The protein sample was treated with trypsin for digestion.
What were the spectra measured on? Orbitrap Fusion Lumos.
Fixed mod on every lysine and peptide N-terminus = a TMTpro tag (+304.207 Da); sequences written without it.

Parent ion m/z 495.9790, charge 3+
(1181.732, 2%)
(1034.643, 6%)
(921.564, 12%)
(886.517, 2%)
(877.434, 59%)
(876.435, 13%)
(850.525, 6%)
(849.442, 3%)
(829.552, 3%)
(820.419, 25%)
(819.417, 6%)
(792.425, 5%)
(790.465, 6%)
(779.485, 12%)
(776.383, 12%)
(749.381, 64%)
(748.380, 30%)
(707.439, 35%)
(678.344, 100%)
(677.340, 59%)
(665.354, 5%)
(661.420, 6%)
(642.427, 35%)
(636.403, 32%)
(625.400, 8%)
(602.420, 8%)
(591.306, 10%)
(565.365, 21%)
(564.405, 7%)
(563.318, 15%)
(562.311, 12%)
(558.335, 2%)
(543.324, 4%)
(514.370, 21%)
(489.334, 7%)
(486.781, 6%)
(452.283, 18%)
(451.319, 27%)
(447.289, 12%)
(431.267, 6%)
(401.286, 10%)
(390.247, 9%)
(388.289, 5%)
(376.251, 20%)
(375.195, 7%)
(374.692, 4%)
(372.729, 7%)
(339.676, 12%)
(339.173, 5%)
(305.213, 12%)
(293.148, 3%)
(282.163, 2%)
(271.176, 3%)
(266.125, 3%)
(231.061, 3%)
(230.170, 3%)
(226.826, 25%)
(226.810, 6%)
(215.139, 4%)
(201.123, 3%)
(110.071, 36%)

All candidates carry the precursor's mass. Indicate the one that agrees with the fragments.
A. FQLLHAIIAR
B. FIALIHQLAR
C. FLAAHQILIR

C = FLAAHQILIR.

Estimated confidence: 99%
Marked peaks:
| m/z | ion |
|---|---|
| 110.071 | imm. H |
| 271.176 | y2-17 |
| 305.213 | cleaved tag |
| 390.247 | y6(2+) |
| 401.286 | y3 |
| 452.283 | b1 |
| 486.781 | b6(2+) |
| 514.370 | y4 |
| 543.324 | b7(2+) |
| 565.365 | b2 |
| 625.400 | y5-17 |
| 636.403 | b3 |
| 642.427 | y5 |
| 707.439 | b4 |
| 779.485 | y6 |
| 850.525 | y7 |
| 921.564 | y8 |
| 1034.643 | y9 |